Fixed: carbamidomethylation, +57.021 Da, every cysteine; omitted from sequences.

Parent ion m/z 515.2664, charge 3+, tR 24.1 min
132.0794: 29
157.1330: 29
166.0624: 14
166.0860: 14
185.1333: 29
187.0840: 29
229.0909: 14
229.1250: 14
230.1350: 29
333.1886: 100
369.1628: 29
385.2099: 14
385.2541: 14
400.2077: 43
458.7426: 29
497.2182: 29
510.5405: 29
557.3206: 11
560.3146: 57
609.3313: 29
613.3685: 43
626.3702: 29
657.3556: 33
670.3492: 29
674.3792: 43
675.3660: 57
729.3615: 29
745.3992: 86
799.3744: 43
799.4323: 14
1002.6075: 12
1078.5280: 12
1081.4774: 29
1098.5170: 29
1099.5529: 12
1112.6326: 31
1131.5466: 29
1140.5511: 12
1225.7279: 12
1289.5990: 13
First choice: ALVEEWAANNIASR (confidence 0.90)
Chemical formula: C67H106N20O22 | Error: -1.1 ppm | Explained intensity: 34% | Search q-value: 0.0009 | Neutral mass: 1542.777 Da
Peak assignments:
132.0794: 29 <?>
157.1330: 29 <a2>
166.0624: 14 <?>
166.0860: 14 <?>
185.1333: 29 <?>
187.0840: 29 <?>
229.0909: 14 <?>
229.1250: 14 <?>
230.1350: 29 <?>
333.1886: 100 <y3>
369.1628: 29 <?>
385.2099: 14 <?>
385.2541: 14 <?>
400.2077: 43 <y8-NH3++>
458.7426: 29 <?>
497.2182: 29 <?>
510.5405: 29 <?>
557.3206: 11 <?>
560.3146: 57 <y5>
609.3313: 29 <?>
613.3685: 43 <?>
626.3702: 29 <?>
657.3556: 33 <?>
670.3492: 29 <?>
674.3792: 43 <?>
675.3660: 57 <?>
729.3615: 29 <?>
745.3992: 86 <y7>
799.3744: 43 <?>
799.4323: 14 <?>
1002.6075: 12 <?>
1078.5280: 12 <?>
1081.4774: 29 <b10-NH3>
1098.5170: 29 <b10>
1099.5529: 12 <?>
1112.6326: 31 <?>
1131.5466: 29 <y10>
1140.5511: 12 <?>
1225.7279: 12 <?>
1289.5990: 13 <?>

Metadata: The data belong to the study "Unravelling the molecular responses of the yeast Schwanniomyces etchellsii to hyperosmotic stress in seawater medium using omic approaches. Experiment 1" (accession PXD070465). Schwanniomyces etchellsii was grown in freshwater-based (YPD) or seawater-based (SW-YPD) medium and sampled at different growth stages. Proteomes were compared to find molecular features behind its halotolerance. Sample details: organism: Schwanniomyces etchellsii; strain: CECT 11406; material: yeast cells. The enzyme used for digestion was trypsin. Source instrument: TripleTOF 6600+.